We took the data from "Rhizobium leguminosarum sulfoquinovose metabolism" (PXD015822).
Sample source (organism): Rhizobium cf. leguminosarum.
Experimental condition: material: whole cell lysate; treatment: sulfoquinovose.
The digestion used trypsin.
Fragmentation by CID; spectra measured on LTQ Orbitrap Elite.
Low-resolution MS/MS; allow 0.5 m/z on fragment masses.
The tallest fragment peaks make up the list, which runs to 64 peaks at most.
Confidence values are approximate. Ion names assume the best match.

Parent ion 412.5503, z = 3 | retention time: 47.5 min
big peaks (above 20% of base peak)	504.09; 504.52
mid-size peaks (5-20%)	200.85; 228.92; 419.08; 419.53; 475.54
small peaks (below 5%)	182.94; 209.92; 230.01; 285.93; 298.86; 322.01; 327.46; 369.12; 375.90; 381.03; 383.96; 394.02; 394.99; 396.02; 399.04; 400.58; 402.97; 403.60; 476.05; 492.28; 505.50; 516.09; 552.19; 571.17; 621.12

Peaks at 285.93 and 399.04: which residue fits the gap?
Here the gap is 113.11, a match for leucine or isoleucine (L/I) with its residue mass of 113.08.

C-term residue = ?
Arginine (R)

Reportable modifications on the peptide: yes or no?
Negative.

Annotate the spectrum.
a2 or y3-H2O²⁺ 200.85; b2 228.92; b3 285.93; b4 399.04; y3 419.08; y7²⁺ 419.53; y8²⁺ 475.54; y9²⁺ 504.09; y4 516.09

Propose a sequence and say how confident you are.
DLGLAHIPEDR (prob. 99%)

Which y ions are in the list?
y3, y4, y7, y8 and y9.

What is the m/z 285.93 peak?
The peak at m/z 285.93 is the ion b3, which here means the first 3 residues (DLG), charge 1+.

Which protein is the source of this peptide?
Heme ABC transporter ATP-binding protein (BMW22_20990, A0A1L3ZDV2, Rhizobium leguminosarum), residues 337 to 347 (not unique: other genes encoding it, 15).

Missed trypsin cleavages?
Zero missed sites.